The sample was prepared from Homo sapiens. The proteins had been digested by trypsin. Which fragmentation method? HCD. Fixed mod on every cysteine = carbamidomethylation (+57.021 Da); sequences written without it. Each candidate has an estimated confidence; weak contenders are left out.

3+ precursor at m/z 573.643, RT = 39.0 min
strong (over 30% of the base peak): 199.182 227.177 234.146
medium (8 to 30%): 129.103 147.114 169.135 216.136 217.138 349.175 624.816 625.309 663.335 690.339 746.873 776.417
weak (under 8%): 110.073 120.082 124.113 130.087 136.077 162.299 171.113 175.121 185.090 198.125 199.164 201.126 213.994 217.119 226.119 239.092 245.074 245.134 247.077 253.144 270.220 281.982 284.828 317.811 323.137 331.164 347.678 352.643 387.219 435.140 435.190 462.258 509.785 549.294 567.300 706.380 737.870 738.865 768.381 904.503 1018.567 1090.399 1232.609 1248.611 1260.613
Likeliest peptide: ILLMDN[+0.9840]NKLNSLDSK (confidence 0.98)
PTMs: deamidation on N6
Formula: C73H127N19O26S
Monoisotopic mass: 1717.8920 Da
Intensity explained: 79%
Marked peaks: y1 147.114 | y2 234.146 | y3 349.175 | y4 462.258 | y5 549.294 | y6 663.335 | y7 776.417 | y8 904.503 | y9 1018.567 | y9²⁺ 509.785 | y10²⁺ 567.300 | y11 1248.611 | y11²⁺ 624.816 | y12²⁺ 690.339 | y13²⁺ 746.873 | b2 227.177 | y1-H2O 129.103 | y1-NH3 130.087 | y2-H2O 216.136 | y2-NH3 217.119 | y3-H2O 331.164 | y13-H2O²⁺ 737.870 | a2 199.182 | internal SL 201.126 | internal LM-CO 217.138 | internal LM 245.134 | internal MD 247.077